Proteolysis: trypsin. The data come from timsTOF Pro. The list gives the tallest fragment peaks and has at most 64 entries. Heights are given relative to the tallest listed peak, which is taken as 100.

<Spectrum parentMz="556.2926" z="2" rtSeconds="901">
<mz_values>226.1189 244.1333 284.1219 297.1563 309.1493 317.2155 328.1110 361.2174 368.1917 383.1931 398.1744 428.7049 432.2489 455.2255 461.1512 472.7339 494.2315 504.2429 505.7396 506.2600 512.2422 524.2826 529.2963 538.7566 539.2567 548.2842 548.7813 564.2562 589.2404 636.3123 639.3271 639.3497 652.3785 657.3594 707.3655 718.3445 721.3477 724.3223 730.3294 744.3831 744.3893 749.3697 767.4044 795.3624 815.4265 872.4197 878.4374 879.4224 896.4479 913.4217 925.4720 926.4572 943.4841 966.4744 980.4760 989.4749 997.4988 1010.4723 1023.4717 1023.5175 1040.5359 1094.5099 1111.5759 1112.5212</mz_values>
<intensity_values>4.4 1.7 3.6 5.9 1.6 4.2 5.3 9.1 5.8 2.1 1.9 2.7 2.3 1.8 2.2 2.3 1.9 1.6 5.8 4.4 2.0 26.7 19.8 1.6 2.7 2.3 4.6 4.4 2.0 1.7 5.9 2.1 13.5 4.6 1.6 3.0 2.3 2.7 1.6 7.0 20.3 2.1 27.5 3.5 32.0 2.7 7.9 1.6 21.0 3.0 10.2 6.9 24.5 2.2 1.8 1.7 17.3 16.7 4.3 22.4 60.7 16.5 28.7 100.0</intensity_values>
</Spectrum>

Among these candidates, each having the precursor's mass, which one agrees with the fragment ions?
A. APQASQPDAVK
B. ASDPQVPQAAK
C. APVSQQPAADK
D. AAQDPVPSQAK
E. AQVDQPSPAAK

(A)
Looking at matched b and y ions, we get 12 for A, 1 for B, 2 for C, 1 for D and 1 for E.

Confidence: very strong, 99%
Explained peaks:
284.12	int PDA
297.16	b3
317.22	y3
368.19	b4
383.19	int PDAV
432.25	y4
455.23	b5
529.30	y5
639.35	y6-18
657.36	y6
744.39	y7
795.36	b8
815.43	y8
925.47	y9-18
926.46	y9-17
943.48	y9
1023.52	y10-17
1040.54	y10
1111.58	precursor
Another precursor seems to contribute: DTEDKYSVR/2 at m/z 556.76, with y3 361.22, b4 461.15, y4 524.28, y5 652.38, y6 767.40, y7 896.45, y8 997.50